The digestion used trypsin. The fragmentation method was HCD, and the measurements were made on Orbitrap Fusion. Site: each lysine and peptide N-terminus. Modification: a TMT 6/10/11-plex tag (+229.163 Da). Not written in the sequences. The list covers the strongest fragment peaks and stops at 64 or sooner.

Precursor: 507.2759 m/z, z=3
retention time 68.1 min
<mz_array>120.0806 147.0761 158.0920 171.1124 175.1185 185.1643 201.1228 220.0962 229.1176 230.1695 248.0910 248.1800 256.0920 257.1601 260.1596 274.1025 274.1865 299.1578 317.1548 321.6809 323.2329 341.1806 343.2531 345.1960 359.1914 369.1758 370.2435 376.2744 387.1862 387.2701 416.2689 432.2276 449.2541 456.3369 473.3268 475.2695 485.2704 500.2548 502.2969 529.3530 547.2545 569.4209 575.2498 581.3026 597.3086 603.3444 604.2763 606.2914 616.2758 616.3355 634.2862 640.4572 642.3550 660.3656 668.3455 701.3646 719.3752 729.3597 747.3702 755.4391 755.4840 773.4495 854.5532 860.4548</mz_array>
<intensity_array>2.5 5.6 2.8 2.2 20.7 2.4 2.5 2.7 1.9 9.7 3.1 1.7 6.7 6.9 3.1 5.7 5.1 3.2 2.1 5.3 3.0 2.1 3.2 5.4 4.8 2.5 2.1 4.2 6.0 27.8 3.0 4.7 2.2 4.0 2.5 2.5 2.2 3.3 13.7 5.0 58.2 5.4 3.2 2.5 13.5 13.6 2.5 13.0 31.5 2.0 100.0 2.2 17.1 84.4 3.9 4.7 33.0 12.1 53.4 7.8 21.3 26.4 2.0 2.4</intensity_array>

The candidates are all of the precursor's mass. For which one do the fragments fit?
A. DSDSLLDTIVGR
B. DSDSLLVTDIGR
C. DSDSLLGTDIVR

(C)

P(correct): 99%
Identified fragments:
ion	m/z
y(1)-17	158.0920
int LG	171.1124
y(1)	175.1185
int SL	201.1228
int DI	229.1176
whole tag	230.1695
int GTD-18	256.0920
y(2)-17	257.1601
int GTD	274.1025
y(2)	274.1865
y(6)-18^2	321.6809
b(1)	345.1960
y(3)-17	370.2435
int LGTD	387.1862
y(3)	387.2701
b(2)	432.2276
y(4)-17	485.2704
y(4)	502.2969
b(3)	547.2545
y(5)	603.3444
a(4)	606.2914
b(4)-18	616.2758
b(4)	634.2862
y(6)-18	642.3550
y(6)	660.3656
a(5)	719.3752
b(5)-18	729.3597
b(5)	747.3702
y(7)-18	755.4391
y(7)	773.4495
b(6)	860.4548